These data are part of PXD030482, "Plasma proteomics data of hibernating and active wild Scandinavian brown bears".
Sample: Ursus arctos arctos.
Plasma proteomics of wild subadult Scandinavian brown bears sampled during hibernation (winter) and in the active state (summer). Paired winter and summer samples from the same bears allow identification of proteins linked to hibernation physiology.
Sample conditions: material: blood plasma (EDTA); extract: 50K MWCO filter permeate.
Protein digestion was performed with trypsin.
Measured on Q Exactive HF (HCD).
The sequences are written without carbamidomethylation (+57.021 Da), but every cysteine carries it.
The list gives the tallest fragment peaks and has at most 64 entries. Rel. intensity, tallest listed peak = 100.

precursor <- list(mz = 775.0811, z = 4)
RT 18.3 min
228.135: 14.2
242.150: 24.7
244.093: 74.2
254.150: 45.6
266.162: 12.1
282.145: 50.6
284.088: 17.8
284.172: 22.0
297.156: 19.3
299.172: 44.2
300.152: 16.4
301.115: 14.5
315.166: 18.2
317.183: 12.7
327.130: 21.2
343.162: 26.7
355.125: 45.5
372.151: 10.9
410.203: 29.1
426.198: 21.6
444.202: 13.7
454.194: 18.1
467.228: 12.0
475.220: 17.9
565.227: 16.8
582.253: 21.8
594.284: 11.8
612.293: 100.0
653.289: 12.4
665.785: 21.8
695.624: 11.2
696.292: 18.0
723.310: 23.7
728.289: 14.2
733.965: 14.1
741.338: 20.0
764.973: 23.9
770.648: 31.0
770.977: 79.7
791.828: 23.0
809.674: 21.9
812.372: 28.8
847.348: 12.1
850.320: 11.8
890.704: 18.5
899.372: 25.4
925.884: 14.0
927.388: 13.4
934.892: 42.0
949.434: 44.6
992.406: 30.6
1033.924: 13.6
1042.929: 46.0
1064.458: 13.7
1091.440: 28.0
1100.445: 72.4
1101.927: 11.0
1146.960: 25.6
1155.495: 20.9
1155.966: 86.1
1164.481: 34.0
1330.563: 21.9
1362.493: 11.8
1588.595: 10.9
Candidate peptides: {"EGLQGDAVQDTDASQHDHEDHAEPACHK": 0.99}
Modified residues: only the fixed ones; Theoretical neutral mass: 3096.2864 Da; Mass error: +2.9 ppm; Explained intensity: 68%; Cleavages seen: 18 of 27; Cleavage: one end was not made by the enzyme; Stretches of unproven order: E1-L3, G5-A7, S14-Q15, H16-D17, H18-E19, P24-A25, H27-K28
Peak annotations: 228.135 = int(VQ), 242.150 = int(LQ), 244.093 = int(QD), 266.162 = y2-H2O, 282.145 = b3-H2O, 284.172 = y2, 299.172 = int(GLQ), 300.152 = b3, 301.115 = int(QGD), 343.162 = int(VQD), 372.151 = int(QGDA), 410.203 = b4-H2O, 444.202 = y3, 467.228 = b5-H2O, 475.220 = y8++, 582.253 = b6-H2O, 612.293 = y5, 653.289 = b7-H2O, 665.785 = y11++, 695.624 = y18+++, 733.965 = y19+++, 741.338 = y6, 791.828 = y13++, 809.674 = y21+++, 812.372 = y7, 847.348 = y14-NH3++, 890.704 = y24+++, 899.372 = y15++, 925.884 = y16-H2O++, 934.892 = y16++, 949.434 = y8, 992.406 = y17++, 1033.924 = y18-H2O++, 1042.929 = y18++, 1064.458 = y9, 1091.440 = y19-H2O++, 1100.445 = y19++, 1155.966 = y20-NH3++, 1164.481 = y20++, 1330.563 = y11